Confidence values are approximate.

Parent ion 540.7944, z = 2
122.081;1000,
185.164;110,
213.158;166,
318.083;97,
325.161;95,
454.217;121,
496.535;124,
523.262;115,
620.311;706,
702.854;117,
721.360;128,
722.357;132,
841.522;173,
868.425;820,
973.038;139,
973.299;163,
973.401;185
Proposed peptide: LVFTPSFNR
Reliability: confident
PTMs: none
Calculated mass: 1079.5764 Da
Share of listed intensity explained: 47%
Backbone bonds with an ion: 4 of 8
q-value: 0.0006
From protein: Midasin (SS50377_17049, V6LRF6)
Organism: Spironucleus salmonicida
Residues whose order the peaks leave open: L1-V2, S6-R9
Matched peaks: y4 at 523.262; y5 +P at 620.311; y6 +T at 721.360; y7 +F at 868.425; b2 +LV at 213.158; a2 at 185.164

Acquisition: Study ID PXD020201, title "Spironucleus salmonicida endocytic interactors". Sample origin: Spironucleus salmonicida. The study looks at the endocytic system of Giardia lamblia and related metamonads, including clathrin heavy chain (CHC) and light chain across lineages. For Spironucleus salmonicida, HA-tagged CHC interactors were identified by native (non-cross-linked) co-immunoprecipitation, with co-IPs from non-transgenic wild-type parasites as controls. Sample details: extract: native anti-HA co-immunoprecipitation eluate. Proteins were subjected to digestion with trypsin. Acquired on Orbitrap Fusion Lumos.